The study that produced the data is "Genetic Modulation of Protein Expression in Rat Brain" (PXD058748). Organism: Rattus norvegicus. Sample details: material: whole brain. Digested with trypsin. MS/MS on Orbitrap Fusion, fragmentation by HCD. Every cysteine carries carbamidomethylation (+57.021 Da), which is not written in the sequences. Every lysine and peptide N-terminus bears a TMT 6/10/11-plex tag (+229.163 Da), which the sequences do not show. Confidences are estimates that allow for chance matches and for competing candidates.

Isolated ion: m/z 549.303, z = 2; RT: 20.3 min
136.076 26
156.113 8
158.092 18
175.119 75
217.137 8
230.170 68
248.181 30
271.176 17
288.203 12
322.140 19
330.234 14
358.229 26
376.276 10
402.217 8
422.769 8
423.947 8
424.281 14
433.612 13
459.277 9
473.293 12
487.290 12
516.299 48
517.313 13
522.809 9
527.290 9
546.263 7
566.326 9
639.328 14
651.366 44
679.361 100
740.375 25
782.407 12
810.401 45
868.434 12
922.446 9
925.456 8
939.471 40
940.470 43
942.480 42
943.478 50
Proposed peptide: QTGYMLR, probability 99%
Theoretical neutral mass: 1096.5902 Da
Intensity explained: 61%
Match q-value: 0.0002
Organism: Rattus norvegicus
Order not shown by the fragments: none
Explained peaks:
* 679.36 = b4
* 175.12 = y1
* 230.17 = tag ion
* 516.30 = b3
* 810.40 = b5
* 651.37 = a4
* 136.08 = immonium Y
* 358.23 = b1
* 740.38 = y6
* 322.14 = int. TGY
* 158.09 = y1-NH3
* 271.18 = y2-NH3
* 330.23 = a1
* 639.33 = y5
* 288.20 = y2
* 782.41 = a5
* 459.28 = b2
* 402.22 = y3-NH3